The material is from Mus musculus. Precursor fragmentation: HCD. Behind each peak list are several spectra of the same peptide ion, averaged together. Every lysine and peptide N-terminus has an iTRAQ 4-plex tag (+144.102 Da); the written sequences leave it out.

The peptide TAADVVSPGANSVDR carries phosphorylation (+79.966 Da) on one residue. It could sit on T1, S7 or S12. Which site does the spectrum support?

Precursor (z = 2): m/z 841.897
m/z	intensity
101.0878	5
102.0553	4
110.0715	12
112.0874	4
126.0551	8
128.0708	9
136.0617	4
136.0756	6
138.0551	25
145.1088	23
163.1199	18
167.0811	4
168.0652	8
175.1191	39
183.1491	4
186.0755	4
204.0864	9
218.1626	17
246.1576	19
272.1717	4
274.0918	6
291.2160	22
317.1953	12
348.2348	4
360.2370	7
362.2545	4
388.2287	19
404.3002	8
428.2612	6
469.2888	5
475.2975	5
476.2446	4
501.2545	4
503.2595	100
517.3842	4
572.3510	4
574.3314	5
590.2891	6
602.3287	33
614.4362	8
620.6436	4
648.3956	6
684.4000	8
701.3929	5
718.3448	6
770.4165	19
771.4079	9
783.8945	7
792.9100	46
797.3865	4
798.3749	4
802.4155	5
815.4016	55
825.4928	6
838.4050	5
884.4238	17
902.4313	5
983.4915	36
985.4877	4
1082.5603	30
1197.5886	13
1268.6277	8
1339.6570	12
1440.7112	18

Putting the modification on S7 matches y5 at 590.2891, y7 at 718.3448 and y8 at 815.4016; putting it on S12 does not. Evidence: b3 at 388.2287, b4 at 503.2595 and b5 at 602.3287. Fits S7. Does not fit T1. The modification is located at S7, i.e. TAADVVS(+79.97)PGANSVDR.

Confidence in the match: very strong
Identified fragments: 175.1191 = y1 | 476.2446 = y4 | 590.2891 = y5 | 718.3448 = y7 | 815.4016 = y8 | 246.1576 = b1 | 317.1953 = b2 | 388.2287 = b3 | 503.2595 = b4 | 602.3287 = b5 | 701.3929 = b6 | 797.3865 = y8-H2O | 798.3749 = y8-NH3 | 884.4238 = y9-H3PO4 | 983.4915 = y10-H3PO4 | 1082.5603 = y11-H3PO4 | 1197.5886 = y12-H3PO4 | 1268.6277 = y13-H3PO4 | 1339.6570 = y14-H3PO4 | 770.4165 = b7-H3PO4 | 218.1626 = a1 | 360.2370 = a3 | 574.3314 = a5 | 792.9100 = parent-H3PO4(2+) | 112.0874 = imm(R-NH3) | 145.1088 = cleaved tag | 771.4079 = b7-H3PO4 M+1